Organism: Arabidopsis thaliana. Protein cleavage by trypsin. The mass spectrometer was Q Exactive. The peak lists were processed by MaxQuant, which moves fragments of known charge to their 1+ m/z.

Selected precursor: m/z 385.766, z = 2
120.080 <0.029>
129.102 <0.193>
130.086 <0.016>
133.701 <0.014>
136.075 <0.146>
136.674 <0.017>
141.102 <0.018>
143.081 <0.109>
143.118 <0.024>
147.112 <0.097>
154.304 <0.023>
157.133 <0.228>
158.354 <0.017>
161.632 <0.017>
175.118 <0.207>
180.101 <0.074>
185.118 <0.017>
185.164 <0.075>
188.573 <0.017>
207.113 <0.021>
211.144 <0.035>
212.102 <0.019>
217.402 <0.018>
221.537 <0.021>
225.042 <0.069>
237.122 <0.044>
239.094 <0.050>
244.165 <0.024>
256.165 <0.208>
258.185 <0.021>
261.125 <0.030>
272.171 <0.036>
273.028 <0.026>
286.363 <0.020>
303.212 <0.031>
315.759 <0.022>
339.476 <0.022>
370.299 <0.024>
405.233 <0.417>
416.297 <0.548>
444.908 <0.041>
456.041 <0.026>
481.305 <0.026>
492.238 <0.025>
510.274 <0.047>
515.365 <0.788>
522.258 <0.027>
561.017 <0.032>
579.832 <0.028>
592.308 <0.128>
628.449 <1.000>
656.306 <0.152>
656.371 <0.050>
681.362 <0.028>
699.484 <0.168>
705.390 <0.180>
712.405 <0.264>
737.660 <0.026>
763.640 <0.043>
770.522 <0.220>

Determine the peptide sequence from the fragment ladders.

Precursor m/z 385.766, charge 2+, neutral mass 769.517 Da.

y series (read from the C-terminus; start 19.018, water plus a proton):
y1 175.118: +156.100 = R
y2 303.212: +128.094 = K
y3 416.297: +113.085 = L/I
y4 515.365: +99.068 = V
y5 628.449: +113.084 = L/I
y6 699.484: +71.035 = A
Remaining mass between the last y ion and MH+: 71.04 = A

The b-ion series, read from the N-terminus, with a start of 1.007 (one proton):
b2 143.081: +142.074 = a gap consistent with A + A
b3 256.165: +113.084 = L/I

We match the spectrum to AALVLKR, calculated mass 769.517 Da. The ladders do not distinguish L from I.

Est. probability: 99%
Fragment ions: {"143.081": "b2", "175.118": "y1", "256.165": "b3", "258.185": "y4++", "303.212": "y2", "416.297": "y3", "515.365": "y4", "628.449": "y5", "699.484": "y6", "770.522": "parent"}